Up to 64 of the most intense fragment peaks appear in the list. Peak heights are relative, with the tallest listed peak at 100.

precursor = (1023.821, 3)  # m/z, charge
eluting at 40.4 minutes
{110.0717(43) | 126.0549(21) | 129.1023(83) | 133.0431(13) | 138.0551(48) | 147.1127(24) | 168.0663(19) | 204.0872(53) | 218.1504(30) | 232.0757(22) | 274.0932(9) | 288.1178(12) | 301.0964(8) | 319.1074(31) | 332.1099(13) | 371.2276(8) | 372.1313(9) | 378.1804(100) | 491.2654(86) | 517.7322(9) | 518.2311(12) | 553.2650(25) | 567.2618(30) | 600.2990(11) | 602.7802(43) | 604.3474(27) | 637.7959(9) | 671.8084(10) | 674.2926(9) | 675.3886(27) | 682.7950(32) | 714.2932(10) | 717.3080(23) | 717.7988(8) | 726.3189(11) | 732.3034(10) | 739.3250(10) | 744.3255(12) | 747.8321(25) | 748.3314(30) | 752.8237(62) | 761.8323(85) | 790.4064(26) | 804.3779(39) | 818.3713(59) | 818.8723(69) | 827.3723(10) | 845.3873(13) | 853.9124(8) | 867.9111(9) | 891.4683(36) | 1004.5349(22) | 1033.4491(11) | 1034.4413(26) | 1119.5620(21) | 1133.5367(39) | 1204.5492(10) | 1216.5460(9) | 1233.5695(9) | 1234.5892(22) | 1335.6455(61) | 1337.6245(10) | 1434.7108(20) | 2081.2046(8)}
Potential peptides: {"LKENN[Deamidated]HC[Carbamidomethyl]HVAC[Carbamidomethyl]SALVTDDLTDAIIC[Carbamidomethyl]AK": 0.55, "LKEN[Deamidated]NHC[Carbamidomethyl]HVAC[Carbamidomethyl]SALVTDDLTDAIIC[Carbamidomethyl]AK": 0.40}
The peaks do not settle the modification site.
Source protein: Lysozyme-like protein 2 (LYZL2, Q7Z4W2)
Measured neutral mass: 3068.441 Da
Fragment matches (top candidate): 147.1127 = y1 +K | 218.1504 = y2 +A | 378.1804 = y3 +C[Carbamidomethyl] | 491.2654 = y4 +I | 604.3474 = y5 +I | 675.3886 = y6 +A | 790.4064 = y7 +D | 891.4683 = y8 +T | 1004.5349 = y9 +L | 1119.5620 = y10 +D | 1234.5892 = y11 +D | 1335.6455 = y12 +T | 1434.7108 = y13 +V | 371.2276 = b3 +LKE | 600.2990 = b5 +NN[Deamidated] | 1034.4413 = b8 +HC[Carbamidomethyl]H | 517.7322 = b8++ | 1133.5367 = b9 +V | 567.2618 = b9++ | 1204.5492 = b10 +A | 602.7802 = b10++ | 682.7950 = b11++ +C[Carbamidomethyl] | 726.3189 = b12++ +S | 761.8323 = b13++ +A | 818.3713 = b14++ +L | 867.9111 = b15++ +V | 1033.4491 = b18++ +TDD | 1233.5695 = b22++ | 129.1023 = y1-H2O | 674.2926 = b11-NH3++ | 717.3080 = b12-H2O++ | 717.7988 = b12-NH3++ | 752.8237 = b13-H2O++ | 1337.6245 = b24-H2O++ | 232.0757 = AC[Carbamidomethyl] internal | 288.1178 = TDA internal | 301.0964 = AC[Carbamidomethyl]S-H2O internal | 319.1074 = AC[Carbamidomethyl]S internal | 332.1099 = TDD internal | 110.0717 = Imm-H | 133.0431 = Imm-C(cam) | 518.2311 = b8++ isotope | 818.8723 = b14++ isotope

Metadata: Biological source: Homo sapiens. Recorded for this sample: material: ejaculated spermatozoa. Peptides were generated by digestion with trypsin. Fragment ions were generated by HCD.